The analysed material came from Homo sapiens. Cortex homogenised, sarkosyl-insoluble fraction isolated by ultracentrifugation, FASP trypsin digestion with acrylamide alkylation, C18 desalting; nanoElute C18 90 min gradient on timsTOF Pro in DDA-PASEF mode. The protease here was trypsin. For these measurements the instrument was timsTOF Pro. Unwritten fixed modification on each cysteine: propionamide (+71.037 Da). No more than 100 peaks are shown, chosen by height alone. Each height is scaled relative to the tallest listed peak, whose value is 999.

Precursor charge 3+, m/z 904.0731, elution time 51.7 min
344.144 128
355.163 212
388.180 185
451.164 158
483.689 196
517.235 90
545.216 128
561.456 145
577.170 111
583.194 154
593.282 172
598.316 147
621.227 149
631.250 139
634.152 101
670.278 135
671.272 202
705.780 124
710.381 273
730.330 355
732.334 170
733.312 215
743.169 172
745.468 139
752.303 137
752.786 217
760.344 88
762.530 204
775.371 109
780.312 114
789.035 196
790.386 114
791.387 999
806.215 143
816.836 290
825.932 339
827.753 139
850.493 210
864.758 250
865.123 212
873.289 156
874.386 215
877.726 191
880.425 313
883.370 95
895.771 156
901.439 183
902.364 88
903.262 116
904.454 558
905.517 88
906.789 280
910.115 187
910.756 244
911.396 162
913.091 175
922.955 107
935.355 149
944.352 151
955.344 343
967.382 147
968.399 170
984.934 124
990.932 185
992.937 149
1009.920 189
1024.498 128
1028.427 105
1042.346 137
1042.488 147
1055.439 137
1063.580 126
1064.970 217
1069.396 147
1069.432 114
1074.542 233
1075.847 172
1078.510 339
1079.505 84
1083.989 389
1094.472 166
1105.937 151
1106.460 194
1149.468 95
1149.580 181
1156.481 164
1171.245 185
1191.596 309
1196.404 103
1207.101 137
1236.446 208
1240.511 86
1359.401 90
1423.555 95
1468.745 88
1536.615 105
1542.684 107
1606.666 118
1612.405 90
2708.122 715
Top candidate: GTNPCSVNNGDCSQLCLPTSETTR 90%
Chemical formula: C106H176N34O43S3
Error: +6.7 ppm
Cleavages seen: 7 of 23
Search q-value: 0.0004
Fragment matches: 593.282 -> y5 | 631.250 -> b6 | 730.330 -> b7 | 791.387 -> y7 | 990.932 -> y17^2+ | 1078.510 -> y9 | 1079.505 -> y9 13C | 1083.989 -> y19^2+ | 1191.596 -> y10